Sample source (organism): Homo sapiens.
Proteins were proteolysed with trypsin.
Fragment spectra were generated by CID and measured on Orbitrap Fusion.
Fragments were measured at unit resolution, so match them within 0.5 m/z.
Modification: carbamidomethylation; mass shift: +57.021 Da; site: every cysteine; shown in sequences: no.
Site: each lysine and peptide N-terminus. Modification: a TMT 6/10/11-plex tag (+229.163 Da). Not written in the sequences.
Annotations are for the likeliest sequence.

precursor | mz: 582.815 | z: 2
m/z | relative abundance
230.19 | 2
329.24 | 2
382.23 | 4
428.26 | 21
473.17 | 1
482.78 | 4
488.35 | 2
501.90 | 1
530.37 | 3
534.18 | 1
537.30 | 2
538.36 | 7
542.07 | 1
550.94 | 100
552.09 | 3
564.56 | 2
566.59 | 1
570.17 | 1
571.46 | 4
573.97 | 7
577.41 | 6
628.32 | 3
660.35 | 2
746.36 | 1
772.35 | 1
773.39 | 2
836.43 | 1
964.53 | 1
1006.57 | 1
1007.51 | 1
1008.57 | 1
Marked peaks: 428.26: b2 | 628.32: b4 | 573.97: parent-H2O++
Proposed sequence: VVAEQM[Oxidation]SR
Conf.: fairly high, 90%
Alternative assignments: nothing close
Modified residues: oxidation on M6 | Formula: C45[13C]4H86N13[15N]O16S | Calculated monoisotopic mass: 1163.6171 Da | Matched intensity: 16% | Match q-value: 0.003 | Protein: Microtubule-actin cross-linking factor 1, isoforms 1/2/3/4/5 (MACF1, Q9UPN3) | Location: 1226-1233